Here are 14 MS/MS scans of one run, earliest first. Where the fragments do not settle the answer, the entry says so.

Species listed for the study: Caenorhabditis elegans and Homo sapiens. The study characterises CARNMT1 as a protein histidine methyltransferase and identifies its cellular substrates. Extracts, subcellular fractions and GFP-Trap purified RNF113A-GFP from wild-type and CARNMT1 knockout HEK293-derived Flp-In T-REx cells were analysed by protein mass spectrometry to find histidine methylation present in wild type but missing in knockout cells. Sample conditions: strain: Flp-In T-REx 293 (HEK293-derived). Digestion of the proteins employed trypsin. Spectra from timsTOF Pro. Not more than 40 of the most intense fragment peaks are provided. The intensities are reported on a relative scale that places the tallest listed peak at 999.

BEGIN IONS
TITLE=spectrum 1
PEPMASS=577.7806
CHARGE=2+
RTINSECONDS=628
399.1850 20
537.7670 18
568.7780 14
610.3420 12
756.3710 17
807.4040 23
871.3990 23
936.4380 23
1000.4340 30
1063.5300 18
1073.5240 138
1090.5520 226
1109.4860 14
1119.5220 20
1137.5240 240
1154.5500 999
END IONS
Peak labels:
399.1850	b3
568.7780	prec-H2O++
756.3710	y6
807.4040	y7-CH4SO
871.3990	y7
936.4380	y8-CH4SO
1000.4340	y8
1154.5500	prec
Peptide: [+26.0157]-KEDM[+15.9949]TYAVR (25%)

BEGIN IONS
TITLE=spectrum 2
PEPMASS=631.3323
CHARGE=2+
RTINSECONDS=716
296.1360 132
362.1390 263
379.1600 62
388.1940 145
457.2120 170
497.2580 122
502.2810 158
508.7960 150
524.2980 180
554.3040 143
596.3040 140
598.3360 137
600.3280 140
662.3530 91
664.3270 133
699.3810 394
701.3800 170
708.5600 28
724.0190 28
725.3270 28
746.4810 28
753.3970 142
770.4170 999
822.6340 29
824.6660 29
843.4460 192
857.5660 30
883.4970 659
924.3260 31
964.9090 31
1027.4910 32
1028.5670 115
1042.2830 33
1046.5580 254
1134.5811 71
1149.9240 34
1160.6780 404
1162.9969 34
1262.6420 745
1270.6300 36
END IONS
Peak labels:
296.1360	GTH internal
379.1600	b3
598.3360	y6
664.3270	b6
699.3810	y7
770.4170	y8
883.4970	y9
1046.5580	y10
Peptide: SQYLATGTHVGK (85%)
Molecular formula: C55H88N16O18
Error: +3.0 ppm
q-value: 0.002
Source protein: Superkiller complex protein 8 (SKIC8, Q9GZS3)
Protein positions: 118-129

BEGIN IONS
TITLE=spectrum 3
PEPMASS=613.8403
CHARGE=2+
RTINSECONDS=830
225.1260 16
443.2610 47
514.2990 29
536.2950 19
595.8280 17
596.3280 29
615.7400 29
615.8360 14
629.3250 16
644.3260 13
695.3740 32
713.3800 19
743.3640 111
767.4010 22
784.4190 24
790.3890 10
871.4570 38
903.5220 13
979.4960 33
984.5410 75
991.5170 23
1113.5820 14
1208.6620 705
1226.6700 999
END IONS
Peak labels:
225.1260	b2-H2O
443.2610	y4
514.2990	y5
536.2950	y10++
629.3250	y6
695.3740	b6-H2O
713.3800	b6
743.3640	y7
767.4010	b7-NH3
784.4190	b7
871.4570	y8
984.5410	y9
991.5170	b9-H2O
1226.6700	prec
Peptide: [+42.0106]-LSLKNDAPQAK (85%)
Molecular formula: C53H91N15O18
Error: -0.5 ppm
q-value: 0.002
Source protein: Zinc finger CCHC domain-containing protein 9 (ZCCHC9, Q8N567)
Protein positions: 47-57

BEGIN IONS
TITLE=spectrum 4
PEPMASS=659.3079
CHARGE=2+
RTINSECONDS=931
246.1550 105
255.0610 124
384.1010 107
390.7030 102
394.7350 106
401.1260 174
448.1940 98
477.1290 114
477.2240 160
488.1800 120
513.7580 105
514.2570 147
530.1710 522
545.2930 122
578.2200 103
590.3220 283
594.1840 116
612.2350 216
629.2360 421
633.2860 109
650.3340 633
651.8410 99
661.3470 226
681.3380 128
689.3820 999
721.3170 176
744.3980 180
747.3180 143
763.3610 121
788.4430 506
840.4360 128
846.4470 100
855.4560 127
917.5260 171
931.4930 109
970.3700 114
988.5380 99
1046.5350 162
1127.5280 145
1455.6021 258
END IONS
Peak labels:
255.0610	b2-NH3
384.1010	b3-NH3
394.7350	y7++
401.1260	b3
477.2240	y4
530.1710	b4
590.3220	y5
629.2360	b5
689.3820	y6
788.4430	y7
1046.5350	y9
Peptide: [+42.0106]-DNEEVVLSENK (85%)
Molecular formula: C54H88N14O24
Error: -6.3 ppm
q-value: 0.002
Source protein: Centromere protein Q (CENPQ, Q7L2Z9)
Protein positions: 24-34

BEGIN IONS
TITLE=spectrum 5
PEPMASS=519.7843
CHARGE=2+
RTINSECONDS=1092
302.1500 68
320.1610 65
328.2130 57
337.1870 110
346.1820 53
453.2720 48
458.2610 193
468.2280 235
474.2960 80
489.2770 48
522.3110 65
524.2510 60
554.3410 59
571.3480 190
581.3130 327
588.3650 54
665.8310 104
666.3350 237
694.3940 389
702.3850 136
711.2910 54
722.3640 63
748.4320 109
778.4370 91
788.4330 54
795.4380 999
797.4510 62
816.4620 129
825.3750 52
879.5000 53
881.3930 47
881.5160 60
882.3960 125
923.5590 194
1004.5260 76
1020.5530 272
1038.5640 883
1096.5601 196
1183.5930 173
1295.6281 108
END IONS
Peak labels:
320.1610	y2-NH3
337.1870	y2
453.2720	y7-H2O++
458.2610	b4
468.2280	y3
571.3480	b5
581.3130	y4
694.3940	y5
702.3850	b6
795.4380	y6
1038.5640	prec
Peptide: DKTIIMW[+3.9949]K (90%)
Molecular formula: C47H79N11O13S
Error: -3.8 ppm
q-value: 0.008
Source protein: Small ribosomal subunit protein RACK1 (RACK1, P63244)
Protein positions: 37-44

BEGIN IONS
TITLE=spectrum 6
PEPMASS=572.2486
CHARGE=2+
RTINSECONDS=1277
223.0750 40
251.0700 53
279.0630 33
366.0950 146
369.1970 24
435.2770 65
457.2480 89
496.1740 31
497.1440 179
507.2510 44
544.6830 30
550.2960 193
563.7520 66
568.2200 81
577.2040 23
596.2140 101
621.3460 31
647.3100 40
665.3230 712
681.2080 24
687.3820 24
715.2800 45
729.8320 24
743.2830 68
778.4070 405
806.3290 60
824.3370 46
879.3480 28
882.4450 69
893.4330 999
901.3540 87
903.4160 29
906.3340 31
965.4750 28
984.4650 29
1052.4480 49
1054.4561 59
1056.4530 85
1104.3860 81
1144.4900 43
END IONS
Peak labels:
223.0750	a2
251.0700	b2
279.0630	M[+31.9898]D internal
366.0950	b3
550.2960	y4
647.3100	y5-H2O
665.3230	y5
778.4070	y6
893.4330	y7
1056.4530	y8
Peptide: SM[+31.9898]DIDDFIR (90%)
Molecular formula: C47H74N12O19S
Error: -7.6 ppm
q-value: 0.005
Source protein: Dimethyladenosine transferase (DIMT1, Q9UNQ2)
Protein positions: 292-300

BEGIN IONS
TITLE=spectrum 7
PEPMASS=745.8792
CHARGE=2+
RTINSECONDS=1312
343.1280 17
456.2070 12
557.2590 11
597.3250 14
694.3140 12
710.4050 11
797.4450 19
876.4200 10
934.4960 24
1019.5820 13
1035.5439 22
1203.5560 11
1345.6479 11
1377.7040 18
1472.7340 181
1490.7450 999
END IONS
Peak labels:
343.1280	b3
456.2070	b4
557.2590	b5
597.3250	y5
694.3140	b6
710.4050	y6
797.4450	y7
876.4200	b8-H2O
934.4960	y8
1035.5439	y9
1377.7040	y12
1490.7450	prec
Peptide: [+42.0106]-ANDLTHSLSSYLK (40%)

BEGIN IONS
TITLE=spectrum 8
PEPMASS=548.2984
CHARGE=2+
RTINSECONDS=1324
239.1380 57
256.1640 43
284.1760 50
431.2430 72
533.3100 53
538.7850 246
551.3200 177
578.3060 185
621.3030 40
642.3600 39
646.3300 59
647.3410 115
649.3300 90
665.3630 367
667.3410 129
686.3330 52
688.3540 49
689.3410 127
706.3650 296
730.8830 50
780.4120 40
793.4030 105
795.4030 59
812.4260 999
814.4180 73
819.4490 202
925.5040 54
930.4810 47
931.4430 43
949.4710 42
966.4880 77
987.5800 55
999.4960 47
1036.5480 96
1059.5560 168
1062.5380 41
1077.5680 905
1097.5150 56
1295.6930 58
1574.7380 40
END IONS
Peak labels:
239.1380	y4-NH3++
256.1640	a2
533.3100	y5-H2O
551.3200	y5
647.3410	y6-H2O
665.3630	y6
795.4030	y7-NH3
812.4260	y7
925.5040	y8
949.4710	b8
Peptide: [+42.0106]-QIFNGTFVK (90%)
Molecular formula: C52H78N12O14
Error: +5.7 ppm
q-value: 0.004
Source protein: Large ribosomal subunit protein uL30 (RPL7, P18124)
Protein positions: 116-124

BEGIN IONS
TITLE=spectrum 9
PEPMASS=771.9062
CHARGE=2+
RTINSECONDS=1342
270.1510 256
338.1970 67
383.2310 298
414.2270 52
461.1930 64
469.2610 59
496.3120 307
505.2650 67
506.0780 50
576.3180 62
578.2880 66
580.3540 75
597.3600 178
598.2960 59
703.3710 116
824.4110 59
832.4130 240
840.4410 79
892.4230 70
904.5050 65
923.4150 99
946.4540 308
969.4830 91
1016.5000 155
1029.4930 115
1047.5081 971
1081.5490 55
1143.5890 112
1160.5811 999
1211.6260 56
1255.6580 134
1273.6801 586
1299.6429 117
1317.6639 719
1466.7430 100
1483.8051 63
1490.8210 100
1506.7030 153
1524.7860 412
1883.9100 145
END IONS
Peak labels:
383.2310	b3
496.3120	b4
597.3600	b5
703.3710	y6
832.4130	y7
840.4410	b7
946.4540	y8
1029.4930	y9-H2O
1047.5081	y9
1160.5811	y10
1255.6580	y11-H2O
1273.6801	y11
Peptide: [+42.0106]-NILLTNEQLESAR (85%)
Molecular formula: C65H111N19O24
Error: -4.6 ppm
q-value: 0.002
Source protein: Sideroflexin-1 (SFXN1, Q9H9B4)
Protein positions: 36-48

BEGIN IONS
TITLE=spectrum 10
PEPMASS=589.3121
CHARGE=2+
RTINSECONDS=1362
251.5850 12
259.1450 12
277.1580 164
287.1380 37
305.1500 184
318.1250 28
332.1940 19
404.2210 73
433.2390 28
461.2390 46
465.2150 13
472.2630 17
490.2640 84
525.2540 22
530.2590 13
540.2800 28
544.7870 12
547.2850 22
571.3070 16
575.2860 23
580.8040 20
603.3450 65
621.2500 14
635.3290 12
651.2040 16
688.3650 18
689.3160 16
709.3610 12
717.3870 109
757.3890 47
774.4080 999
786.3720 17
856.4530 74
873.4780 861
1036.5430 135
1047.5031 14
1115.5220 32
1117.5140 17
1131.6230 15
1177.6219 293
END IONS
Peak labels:
277.1580	a2
287.1380	b2-H2O
305.1500	b2
332.1940	y4
404.2210	b3
433.2390	y5
461.2390	b4
490.2640	y6
547.2850	a5
575.2860	b5
580.8040	prec-NH3++
603.3450	y7
688.3650	b6
717.3870	y8
757.3890	y9-NH3
774.4080	y9
856.4530	y10-NH3
873.4780	y10
1036.5430	y11
1177.6219	prec
Peptide: [+42.0106]-VYVGNLGTGAGK (85%)
Molecular formula: C52H84N14O17
Error: -3.6 ppm
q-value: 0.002
Source protein: Serine/arginine-rich splicing factor 7 (SRSF7, Q16629)
Protein positions: 13-24

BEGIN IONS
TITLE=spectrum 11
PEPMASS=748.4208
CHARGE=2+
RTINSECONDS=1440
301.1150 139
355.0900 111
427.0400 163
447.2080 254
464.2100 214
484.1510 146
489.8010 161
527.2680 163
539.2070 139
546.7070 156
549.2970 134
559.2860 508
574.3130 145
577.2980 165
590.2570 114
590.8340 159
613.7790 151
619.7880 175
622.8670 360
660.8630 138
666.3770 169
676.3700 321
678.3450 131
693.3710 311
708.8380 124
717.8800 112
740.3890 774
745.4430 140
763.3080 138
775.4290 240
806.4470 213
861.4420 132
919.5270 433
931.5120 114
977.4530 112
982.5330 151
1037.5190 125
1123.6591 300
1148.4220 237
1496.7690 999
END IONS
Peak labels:
464.2100	b4
549.2970	a5
559.2860	b5-H2O
577.2980	b5
666.3770	y11-NH3++
693.3710	y5
806.4470	y6
919.5270	y7
931.5120	b8
Peptide: FSQTILIQNIYR (80%)

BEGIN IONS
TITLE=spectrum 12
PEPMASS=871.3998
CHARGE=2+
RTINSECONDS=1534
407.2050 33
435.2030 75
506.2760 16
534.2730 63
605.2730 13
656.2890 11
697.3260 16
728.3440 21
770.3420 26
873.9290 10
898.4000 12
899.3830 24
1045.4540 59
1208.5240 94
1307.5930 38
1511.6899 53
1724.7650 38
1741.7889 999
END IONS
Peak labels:
407.2050	a4
435.2030	b4
506.2760	a5
534.2730	b5
656.2890	y6
697.3260	b6
770.3420	y7
898.4000	y8
1045.4540	y9
1208.5240	y10
1307.5930	y11
1511.6899	y13
1741.7889	prec
Peptide: [+26.0157]-GFGFVYFQNHDAADK (85%)
Error: -2.6 ppm
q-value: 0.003
Source protein: Heterogeneous nuclear ribonucleoprotein A0 (HNRNPA0, Q13151)
Protein positions: 140-154

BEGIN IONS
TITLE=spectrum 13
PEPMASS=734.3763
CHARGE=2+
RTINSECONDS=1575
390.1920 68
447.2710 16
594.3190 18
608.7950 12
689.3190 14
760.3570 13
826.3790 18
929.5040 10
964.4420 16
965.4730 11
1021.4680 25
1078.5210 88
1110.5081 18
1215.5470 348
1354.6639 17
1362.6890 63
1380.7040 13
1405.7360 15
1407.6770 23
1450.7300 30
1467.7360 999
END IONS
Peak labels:
447.2710	b4
689.3190	y6
760.3570	y7
965.4730	b9
1021.4680	y9
1215.5470	y11
1362.6890	b12
1467.7360	prec
Peptide: [+26.0157]-LLHGFNAEGIHFS (85%)
Error: +5.0 ppm
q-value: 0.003
Source protein: Dimethyladenosine transferase (DIMT1, Q9UNQ2)
Protein positions: 301-313

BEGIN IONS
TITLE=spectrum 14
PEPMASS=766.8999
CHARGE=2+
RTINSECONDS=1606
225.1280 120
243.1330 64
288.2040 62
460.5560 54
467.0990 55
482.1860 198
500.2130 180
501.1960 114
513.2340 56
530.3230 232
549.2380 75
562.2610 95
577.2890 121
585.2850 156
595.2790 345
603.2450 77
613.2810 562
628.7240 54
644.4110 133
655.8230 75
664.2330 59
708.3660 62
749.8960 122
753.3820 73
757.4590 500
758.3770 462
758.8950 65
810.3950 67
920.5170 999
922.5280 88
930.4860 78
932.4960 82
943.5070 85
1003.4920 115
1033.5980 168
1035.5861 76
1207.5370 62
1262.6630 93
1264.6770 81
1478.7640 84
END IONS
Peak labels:
243.1330	a2
288.2040	y2
482.1860	b4-H2O
530.3230	y4
585.2850	a5
595.2790	b5-H2O
613.2810	b5
757.4590	y6
758.3770	prec-NH3++
920.5170	y7
1003.4920	b8
1033.5980	y8
1262.6630	y10
Peptide: [+42.0106]-EVDNLYNIEILR (75%)